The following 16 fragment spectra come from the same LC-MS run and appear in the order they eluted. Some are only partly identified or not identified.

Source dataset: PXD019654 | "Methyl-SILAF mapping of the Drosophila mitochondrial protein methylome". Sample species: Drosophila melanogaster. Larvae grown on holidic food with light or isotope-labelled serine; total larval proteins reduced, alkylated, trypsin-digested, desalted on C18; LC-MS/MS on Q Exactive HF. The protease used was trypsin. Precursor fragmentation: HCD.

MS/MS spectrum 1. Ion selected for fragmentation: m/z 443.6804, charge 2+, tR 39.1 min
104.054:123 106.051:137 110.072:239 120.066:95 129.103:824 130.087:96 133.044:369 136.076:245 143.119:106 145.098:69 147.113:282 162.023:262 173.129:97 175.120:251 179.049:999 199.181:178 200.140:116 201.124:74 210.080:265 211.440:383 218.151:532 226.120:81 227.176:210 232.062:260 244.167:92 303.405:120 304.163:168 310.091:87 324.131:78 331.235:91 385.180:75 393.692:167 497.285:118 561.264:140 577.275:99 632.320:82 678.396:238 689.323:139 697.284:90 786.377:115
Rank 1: no confident match

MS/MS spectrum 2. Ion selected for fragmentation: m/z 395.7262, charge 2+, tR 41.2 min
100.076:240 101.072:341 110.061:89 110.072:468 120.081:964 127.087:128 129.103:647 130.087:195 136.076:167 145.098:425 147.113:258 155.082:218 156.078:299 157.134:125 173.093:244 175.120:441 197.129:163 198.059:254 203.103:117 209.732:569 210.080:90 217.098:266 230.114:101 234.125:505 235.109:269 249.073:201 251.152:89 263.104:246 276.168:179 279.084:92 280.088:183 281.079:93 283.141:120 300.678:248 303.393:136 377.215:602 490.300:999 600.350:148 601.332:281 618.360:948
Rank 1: TAQTITR
Reliability: about even
Peak identities:
490.300,y4
618.360,y5
175.120,y1
145.098,a2
101.072,Imm-Q
601.332,y5-NH3
300.678,y5-H2O 2+
173.093,b2
155.082,b2-H2O
276.168,y2
600.350,y5-H2O
283.141,b3-H2O

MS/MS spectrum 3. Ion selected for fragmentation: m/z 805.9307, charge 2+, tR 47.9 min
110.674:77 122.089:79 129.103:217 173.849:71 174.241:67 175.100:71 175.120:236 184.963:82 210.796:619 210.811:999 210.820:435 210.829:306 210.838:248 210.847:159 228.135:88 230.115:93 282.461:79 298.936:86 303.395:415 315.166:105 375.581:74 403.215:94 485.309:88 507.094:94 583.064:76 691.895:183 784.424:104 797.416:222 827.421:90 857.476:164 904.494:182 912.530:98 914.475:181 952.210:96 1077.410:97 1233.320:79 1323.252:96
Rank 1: unidentified

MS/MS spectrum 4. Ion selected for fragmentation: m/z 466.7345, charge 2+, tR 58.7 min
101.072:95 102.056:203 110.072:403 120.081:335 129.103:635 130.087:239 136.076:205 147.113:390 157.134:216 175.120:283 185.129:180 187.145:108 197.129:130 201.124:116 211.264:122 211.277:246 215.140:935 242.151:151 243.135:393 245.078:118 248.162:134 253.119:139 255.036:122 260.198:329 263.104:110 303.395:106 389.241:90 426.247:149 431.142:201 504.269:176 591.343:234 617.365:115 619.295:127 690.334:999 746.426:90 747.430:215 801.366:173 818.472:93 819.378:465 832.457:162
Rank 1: LEADDELK
Reliability: almost certain
Matched intensity: 56%
Bonds covered: 7 of 7
Peak identities:
690.334,y6
215.140,a2
129.103,y1-H2O
819.378,y7
243.135,b2
147.113,y1
260.198,y2
130.087,y1-NH3
102.056,Imm-E
431.142,int. EADD
504.269,y4
801.366,y7-H2O
619.295,y5
245.078,int. DE
389.241,y3

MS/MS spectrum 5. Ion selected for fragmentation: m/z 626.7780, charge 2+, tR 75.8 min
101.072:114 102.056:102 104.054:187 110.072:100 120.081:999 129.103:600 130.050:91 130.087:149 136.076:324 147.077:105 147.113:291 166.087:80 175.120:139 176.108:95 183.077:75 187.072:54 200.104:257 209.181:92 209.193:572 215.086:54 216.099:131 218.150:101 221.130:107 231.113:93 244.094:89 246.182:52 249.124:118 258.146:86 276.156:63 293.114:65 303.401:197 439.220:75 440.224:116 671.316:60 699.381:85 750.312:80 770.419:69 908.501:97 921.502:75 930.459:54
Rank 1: no reliable match

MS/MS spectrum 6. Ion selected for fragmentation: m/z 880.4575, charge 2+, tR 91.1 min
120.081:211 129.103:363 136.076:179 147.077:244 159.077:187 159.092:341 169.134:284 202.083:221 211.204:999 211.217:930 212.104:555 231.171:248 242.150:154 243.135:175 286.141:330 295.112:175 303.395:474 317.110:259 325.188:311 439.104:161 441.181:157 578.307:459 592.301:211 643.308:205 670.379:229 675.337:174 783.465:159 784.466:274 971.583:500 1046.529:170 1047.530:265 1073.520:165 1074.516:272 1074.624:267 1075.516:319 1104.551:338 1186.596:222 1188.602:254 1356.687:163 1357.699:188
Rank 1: none found

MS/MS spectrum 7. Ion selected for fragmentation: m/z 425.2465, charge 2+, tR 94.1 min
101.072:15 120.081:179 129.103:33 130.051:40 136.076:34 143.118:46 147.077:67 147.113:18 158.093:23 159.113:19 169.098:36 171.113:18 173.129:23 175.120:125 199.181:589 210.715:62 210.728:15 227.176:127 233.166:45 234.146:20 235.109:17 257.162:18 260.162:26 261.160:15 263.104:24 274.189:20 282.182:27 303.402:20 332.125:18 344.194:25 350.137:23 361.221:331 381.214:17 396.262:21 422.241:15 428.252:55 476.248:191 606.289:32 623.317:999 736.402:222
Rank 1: LLFDSVR
Reliability: highly likely
Matched intensity: 83%
Bonds covered: 6 of 6
Peak identities:
623.317,y5
199.181,a2
361.221,y3
736.402,y6
476.248,y4
120.081,Imm-F
227.176,b2
175.120,y1
233.166,int. LF-CO
606.289,y5-NH3
344.194,y3-NH3
263.104,int. FD
158.093,y1-NH3
350.137,int. FDS
274.189,y2
332.125,int. FDS-H2O
257.162,y2-NH3
235.109,int. FD-CO
261.160,int. LF

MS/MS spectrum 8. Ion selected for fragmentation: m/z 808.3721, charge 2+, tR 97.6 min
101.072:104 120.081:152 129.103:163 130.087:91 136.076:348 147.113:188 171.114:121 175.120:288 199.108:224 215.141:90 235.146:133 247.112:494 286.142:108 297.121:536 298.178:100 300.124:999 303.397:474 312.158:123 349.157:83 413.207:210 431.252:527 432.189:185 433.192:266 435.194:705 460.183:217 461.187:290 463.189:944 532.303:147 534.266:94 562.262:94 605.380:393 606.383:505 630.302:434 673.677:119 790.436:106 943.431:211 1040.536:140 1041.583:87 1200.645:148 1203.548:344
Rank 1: TPVDPYPTDPWGDR
Reliability: more likely than not
Peak identities:
630.302,y5
136.076,Imm-Y
1203.548,y10
175.120,y1
199.108,b2
943.431,y8
413.207,b4
312.158,int. PVD
171.114,a2
298.178,b3

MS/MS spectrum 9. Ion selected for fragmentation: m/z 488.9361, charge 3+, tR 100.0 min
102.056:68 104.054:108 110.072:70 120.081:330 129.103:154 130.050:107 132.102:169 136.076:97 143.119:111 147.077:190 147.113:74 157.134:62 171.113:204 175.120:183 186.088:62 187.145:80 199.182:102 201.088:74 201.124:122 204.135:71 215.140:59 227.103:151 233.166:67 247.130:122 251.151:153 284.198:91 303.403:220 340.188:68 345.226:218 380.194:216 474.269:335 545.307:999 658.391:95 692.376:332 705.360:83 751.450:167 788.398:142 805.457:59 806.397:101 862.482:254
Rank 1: unassigned

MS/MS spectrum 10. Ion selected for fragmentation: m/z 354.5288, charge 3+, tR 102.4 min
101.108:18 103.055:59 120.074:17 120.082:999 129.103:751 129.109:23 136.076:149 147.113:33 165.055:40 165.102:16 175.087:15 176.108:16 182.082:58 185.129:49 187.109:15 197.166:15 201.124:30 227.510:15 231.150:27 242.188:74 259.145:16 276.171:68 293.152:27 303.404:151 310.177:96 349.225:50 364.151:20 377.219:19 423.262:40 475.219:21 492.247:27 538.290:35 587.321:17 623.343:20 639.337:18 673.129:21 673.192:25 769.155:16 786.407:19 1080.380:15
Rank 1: FKFTDLKY
Reliability: almost certain
Matched intensity: 54%
Bonds covered: 6 of 7
Peak identities:
120.082,Imm-F
136.076,Imm-Y
310.177,y2
242.188,int. LK
276.171,b2
182.082,y1
423.262,y3
538.290,y4
492.247,int. KFTD
293.152,y2-NH3
364.151,int. FTD
377.219,int. KFT
786.407,y6
101.108,Imm-K
639.337,y5
259.145,b2-NH3

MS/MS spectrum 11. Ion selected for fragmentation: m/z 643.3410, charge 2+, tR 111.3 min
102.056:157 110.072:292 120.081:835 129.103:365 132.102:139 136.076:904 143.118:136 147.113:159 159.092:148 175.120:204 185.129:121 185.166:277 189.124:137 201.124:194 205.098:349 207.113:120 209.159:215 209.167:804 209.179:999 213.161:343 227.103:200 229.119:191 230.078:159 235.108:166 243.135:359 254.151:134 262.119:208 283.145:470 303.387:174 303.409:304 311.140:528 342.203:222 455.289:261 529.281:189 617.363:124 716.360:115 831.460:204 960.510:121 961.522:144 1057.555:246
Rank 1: VEPEDVESLLR
Reliability: more likely than not
Peak identities:
1057.555,y9
175.120,y1
831.460,y7
201.124,a2
229.119,b2
529.281,y9 2+
102.056,Imm-E
961.522,y8 isotope
617.363,y5
960.510,y8

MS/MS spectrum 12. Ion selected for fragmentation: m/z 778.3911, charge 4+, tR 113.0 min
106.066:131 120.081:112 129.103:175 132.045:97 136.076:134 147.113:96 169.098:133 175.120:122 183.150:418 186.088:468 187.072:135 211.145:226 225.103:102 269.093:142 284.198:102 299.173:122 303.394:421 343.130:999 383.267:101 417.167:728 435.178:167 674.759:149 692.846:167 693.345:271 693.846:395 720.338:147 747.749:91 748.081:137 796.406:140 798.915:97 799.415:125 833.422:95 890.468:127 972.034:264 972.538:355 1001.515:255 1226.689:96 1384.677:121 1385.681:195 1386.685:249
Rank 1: no peptide assigned

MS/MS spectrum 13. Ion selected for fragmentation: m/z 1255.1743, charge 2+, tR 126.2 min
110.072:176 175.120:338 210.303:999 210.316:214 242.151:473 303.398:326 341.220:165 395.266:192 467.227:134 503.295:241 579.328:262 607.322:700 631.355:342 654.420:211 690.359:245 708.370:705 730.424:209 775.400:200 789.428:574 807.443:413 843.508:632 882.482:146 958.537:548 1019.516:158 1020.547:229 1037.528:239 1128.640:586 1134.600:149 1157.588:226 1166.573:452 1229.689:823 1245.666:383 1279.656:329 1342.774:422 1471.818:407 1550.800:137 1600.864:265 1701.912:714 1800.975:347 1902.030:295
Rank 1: none found

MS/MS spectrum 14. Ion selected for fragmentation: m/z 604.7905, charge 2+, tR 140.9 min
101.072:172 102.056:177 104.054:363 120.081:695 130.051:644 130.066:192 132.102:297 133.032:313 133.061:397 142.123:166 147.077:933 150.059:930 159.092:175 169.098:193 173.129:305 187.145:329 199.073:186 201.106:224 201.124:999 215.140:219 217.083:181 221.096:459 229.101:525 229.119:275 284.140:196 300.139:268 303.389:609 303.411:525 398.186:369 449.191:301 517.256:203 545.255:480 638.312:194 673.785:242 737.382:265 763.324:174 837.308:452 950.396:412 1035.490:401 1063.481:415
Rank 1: unknown

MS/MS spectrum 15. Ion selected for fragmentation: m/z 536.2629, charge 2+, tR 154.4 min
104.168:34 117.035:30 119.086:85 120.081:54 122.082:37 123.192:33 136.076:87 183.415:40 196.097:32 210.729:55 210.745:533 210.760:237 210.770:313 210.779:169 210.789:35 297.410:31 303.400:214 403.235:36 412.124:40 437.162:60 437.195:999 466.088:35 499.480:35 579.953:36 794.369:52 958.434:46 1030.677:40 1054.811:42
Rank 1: not identified

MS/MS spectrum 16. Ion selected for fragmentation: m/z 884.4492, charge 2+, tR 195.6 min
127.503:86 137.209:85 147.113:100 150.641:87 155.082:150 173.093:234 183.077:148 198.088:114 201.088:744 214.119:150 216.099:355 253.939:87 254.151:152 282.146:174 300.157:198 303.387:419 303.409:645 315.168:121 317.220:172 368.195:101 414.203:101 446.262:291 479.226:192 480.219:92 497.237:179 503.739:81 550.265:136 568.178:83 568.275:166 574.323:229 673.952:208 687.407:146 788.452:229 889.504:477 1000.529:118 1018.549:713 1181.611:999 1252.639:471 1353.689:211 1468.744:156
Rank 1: no confident match